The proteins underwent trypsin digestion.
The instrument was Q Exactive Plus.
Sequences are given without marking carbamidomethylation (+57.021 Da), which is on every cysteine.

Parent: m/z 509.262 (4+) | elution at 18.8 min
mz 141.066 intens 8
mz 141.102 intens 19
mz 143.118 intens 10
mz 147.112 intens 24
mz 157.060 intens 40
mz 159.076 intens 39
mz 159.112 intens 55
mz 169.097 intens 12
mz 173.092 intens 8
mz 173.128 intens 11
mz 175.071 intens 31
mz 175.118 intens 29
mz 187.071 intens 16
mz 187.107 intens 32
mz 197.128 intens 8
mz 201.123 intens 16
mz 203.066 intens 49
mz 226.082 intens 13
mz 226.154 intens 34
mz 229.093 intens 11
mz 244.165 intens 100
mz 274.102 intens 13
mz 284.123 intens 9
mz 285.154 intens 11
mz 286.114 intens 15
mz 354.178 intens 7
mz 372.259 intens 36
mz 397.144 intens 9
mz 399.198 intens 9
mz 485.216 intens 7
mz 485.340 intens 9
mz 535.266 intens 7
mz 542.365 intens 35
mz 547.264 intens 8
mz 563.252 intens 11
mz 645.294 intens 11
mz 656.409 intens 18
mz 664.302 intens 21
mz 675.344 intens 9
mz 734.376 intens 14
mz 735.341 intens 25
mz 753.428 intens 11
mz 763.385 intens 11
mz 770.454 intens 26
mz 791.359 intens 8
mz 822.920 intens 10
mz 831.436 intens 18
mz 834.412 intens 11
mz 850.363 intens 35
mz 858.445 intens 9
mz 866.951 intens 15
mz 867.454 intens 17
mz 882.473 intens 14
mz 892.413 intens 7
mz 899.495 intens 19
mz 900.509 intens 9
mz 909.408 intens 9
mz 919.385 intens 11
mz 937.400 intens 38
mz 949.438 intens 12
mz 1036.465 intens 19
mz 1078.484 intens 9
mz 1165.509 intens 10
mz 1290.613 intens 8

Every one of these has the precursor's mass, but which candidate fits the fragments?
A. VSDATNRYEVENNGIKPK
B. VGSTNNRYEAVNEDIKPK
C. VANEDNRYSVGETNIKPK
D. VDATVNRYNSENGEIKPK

Answer: A

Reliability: almost certain, 99%
Peak identities:
147.112	y1
159.112	a2
169.097	b2-H2O
187.107	b2
226.154	y2-H2O
244.165	y2
274.102	internal SDA
284.123	b3-H2O
285.154	internal NGI
286.114	internal NNG
372.259	y3
399.198	internal NNGI
485.340	y4
542.365	y5
563.252	internal NRYE
656.409	y6
753.428	y7-NH3
770.454	y7
822.920	y14-NH3^2
831.436	y14^2
858.445	y15-NH3^2
866.951	y15^2
867.454	y15^2 13C
882.473	y8-NH3
899.495	y8
1036.465	b9